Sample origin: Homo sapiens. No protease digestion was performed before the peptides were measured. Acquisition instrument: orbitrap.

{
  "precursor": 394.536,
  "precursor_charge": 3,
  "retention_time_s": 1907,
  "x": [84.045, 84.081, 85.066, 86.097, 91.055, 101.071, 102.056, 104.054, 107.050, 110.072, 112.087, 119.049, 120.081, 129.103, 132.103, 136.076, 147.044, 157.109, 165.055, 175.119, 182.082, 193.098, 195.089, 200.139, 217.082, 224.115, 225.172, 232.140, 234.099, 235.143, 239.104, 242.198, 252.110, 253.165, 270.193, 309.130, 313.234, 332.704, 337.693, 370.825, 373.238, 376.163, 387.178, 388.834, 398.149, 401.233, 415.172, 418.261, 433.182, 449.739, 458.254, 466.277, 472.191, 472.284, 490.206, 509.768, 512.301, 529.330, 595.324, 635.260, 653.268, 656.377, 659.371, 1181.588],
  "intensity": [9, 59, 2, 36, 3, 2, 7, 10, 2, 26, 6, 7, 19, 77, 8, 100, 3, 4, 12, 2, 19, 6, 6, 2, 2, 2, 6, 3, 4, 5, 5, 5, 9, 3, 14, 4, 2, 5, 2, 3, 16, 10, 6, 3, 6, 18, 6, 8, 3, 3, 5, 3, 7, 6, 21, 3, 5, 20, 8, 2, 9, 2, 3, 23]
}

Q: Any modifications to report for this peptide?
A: No reportable modification.

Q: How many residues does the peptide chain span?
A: 10 residues long.

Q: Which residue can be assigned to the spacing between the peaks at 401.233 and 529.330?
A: A residue mass of 128.095, that of lysine (K), matches the observed gap of 128.097.

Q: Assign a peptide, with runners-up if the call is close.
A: RLMKYGGHGY, 0.99

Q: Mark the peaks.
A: 182.082 [y1 +Y]; 239.104 [y2 +G]; 376.163 [y3 +H]; 433.182 [y4 +G]; 490.206 [y5 +G]; 653.268 [y6 +Y]; 270.193 [b2 +RL]; 401.233 [b3 +M]; 529.330 [b4 +K]; 415.172 [y4-H2O]; 253.165 [b2-NH3]; 512.301 [b4-NH3]; 337.693 [b5-H2O++]; 242.198 [a2]; 373.238 [a3]; 1181.588 [parent]; 195.089 [internal-GH]; 252.110 [internal-GGH]; 309.130 [internal-GGHG]; 84.081 [imm K-NH3]; 86.097 [imm L/I]; 104.054 [imm M]; 110.072 [imm H]; 112.087 [imm R-NH3]; 136.076 [imm Y]

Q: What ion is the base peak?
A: Peak at m/z 136.076, assigned imm Y: the immonium ion of tyrosine.